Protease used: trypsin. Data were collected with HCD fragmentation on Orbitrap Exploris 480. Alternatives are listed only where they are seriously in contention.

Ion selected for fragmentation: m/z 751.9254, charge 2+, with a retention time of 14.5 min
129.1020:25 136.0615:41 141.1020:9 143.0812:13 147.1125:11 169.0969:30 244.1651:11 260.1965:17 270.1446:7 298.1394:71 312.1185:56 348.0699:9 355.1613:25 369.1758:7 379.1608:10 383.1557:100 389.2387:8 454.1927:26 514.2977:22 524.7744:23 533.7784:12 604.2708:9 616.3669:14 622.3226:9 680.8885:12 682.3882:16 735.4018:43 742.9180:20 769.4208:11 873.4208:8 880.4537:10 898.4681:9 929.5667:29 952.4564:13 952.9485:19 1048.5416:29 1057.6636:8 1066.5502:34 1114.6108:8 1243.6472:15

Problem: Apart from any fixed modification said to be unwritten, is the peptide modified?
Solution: No, nothing to report.

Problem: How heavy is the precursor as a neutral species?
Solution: 1501.836 Da, from (m/z − 1.00728) × 2.

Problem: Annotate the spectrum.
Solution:
ion	m/z
y1 +K	147.1125
y2 +L	260.1965
y3 +E	389.2387
y8	929.5667
y9 +K	1057.6636
y11++ +SS	616.3669
y12++ +E	680.8885
b2 +AA	143.0812
b9	873.4208
b11 +KI	1114.6108
b12 +E	1243.6472
b12++	622.3226
y1-H2O	129.1020
precursor-H2O++	742.9180

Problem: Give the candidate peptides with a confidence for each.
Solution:
- AAESSKGIEKIELK: very strong

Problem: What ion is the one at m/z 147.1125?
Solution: You are looking at y1 at m/z 147.1125, which corresponds to the last residue (K), charge 1+.

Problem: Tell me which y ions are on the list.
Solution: y1, y2, y3, y8, y9, y11 and y12.

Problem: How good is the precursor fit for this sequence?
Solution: Since the calculated m/z is 751.9249, the error works out to +0.7 ppm.

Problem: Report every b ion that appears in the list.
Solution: b2, b9, b11 and b12.